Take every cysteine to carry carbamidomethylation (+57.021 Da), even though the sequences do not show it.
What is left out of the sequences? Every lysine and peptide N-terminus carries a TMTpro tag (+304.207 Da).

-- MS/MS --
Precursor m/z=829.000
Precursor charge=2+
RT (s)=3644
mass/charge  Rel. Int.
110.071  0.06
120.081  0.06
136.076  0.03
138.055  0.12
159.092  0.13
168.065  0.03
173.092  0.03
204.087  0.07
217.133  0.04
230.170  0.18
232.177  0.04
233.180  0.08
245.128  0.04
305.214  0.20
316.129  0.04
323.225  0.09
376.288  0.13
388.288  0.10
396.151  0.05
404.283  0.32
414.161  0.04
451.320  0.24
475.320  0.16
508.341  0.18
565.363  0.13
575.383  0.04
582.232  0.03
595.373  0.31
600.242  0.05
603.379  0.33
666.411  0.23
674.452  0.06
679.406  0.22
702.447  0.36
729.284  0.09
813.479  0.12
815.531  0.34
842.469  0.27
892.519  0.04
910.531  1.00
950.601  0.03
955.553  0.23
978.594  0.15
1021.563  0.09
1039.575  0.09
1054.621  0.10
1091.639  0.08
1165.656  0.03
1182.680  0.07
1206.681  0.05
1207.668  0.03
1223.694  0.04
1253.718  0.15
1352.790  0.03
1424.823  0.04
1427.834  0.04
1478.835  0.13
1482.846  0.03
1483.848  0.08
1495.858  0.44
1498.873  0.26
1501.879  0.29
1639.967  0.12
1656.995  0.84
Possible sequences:
  VAQVLYNNK | near certain, 99%
Formula: C63[13C]14H127N15[15N]4O20; Calculated monoisotopic mass: 1655.9856 Da; Matched intensity: 47%; Protein match: ATP-binding cassette sub-family A member 2 (Abca2, Q9ESR9); Position in protein: 1727-1735; Species: Rattus norvegicus; Observed mass: 1655.985 Da; Stretches of unproven order: none
Identified fragments: 1656.995 (prec), 702.447 (b4), 815.531 (b5), 603.379 (b3), 404.283 (b1), 842.469 (y4), 451.320 (y1), 955.553 (y5), 679.406 (y3), 305.214 (tag ion), 475.320 (b2), 1253.718 (y8), 978.594 (b6), 376.288 (a1), 565.363 (y2), 1054.621 (y6), 1182.680 (y7), 674.452 (a4), 1206.681 (b8), 575.383 (a3), 1165.656 (y7-NH3), 136.076 (immonium Y), 950.601 (a6)

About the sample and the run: Sample source (organism): Rattus norvegicus. Sample details: material: hippocampus; time: young adult (8 weeks old at start); tmt mix: ethanol gavage and water gavage rats; fraction: 17. Protease used: trypsin. The spectra were recorded on Q Exactive HF.